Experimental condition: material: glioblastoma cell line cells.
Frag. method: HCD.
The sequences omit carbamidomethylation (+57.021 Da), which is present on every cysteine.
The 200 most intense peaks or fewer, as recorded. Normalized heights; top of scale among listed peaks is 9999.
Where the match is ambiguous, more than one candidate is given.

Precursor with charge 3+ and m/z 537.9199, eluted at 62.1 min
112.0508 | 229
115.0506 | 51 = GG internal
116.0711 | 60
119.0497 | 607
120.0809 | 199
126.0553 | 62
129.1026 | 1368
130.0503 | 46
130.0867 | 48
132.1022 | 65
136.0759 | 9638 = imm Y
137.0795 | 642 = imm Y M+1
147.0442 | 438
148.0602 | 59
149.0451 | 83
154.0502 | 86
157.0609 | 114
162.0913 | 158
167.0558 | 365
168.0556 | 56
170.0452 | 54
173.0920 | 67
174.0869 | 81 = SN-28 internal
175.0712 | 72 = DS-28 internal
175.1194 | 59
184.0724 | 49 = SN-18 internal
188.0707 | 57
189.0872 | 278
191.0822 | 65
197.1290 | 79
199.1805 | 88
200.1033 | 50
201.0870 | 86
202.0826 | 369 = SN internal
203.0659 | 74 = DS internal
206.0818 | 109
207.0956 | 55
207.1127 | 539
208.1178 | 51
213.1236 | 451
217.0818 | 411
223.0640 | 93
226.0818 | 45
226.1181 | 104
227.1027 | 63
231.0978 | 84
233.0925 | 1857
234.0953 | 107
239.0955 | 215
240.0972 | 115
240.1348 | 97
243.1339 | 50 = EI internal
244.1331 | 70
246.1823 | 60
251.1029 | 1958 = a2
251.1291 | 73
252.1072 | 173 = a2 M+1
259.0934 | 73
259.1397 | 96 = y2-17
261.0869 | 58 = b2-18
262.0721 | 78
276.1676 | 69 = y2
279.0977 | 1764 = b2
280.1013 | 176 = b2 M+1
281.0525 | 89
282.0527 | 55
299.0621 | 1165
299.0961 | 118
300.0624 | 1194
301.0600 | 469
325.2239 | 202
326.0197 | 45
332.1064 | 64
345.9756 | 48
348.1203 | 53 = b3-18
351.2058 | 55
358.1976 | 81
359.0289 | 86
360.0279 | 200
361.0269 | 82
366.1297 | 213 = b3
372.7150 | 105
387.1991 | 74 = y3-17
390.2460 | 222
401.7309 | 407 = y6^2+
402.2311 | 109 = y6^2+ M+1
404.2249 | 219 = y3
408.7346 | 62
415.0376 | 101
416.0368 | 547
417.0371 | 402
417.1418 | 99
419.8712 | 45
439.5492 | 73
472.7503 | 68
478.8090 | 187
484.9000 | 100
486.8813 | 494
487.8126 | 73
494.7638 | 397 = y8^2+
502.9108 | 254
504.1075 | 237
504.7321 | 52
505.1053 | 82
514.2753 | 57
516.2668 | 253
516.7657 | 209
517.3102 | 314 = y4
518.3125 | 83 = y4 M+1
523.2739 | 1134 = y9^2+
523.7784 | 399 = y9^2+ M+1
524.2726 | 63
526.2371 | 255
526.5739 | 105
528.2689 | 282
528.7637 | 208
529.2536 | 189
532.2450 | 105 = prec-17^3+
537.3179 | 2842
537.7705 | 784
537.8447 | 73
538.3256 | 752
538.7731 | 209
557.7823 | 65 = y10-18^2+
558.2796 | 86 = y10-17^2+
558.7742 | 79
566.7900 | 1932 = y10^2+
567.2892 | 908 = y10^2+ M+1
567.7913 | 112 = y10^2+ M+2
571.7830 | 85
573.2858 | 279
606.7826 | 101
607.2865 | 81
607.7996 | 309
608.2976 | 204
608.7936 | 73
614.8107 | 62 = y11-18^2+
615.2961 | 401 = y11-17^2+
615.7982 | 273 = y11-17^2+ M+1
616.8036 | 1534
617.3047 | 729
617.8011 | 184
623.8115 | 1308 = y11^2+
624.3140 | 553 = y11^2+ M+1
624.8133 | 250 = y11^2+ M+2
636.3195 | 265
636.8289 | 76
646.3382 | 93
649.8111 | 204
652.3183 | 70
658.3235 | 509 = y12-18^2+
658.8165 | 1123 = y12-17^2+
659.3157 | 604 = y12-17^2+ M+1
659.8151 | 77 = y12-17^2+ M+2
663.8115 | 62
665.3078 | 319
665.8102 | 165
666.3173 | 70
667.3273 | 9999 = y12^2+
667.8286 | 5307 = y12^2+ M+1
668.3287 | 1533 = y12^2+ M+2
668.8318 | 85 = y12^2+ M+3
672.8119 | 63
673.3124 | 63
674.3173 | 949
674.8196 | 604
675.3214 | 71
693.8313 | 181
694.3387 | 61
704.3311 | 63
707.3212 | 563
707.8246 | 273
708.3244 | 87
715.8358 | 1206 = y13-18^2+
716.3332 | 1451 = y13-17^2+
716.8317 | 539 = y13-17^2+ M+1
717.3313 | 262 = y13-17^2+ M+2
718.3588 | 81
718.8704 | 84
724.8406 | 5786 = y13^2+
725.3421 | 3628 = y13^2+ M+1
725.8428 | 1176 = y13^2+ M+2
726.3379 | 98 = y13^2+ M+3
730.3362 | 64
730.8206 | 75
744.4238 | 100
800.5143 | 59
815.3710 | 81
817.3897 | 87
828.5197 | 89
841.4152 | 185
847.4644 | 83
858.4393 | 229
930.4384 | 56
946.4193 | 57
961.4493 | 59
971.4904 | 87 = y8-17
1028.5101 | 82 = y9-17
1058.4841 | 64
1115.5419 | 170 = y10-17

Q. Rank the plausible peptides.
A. YDSNSGGEREIQRT
Assignment confidence: almost certain, 99%

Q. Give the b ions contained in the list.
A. b2 and b3.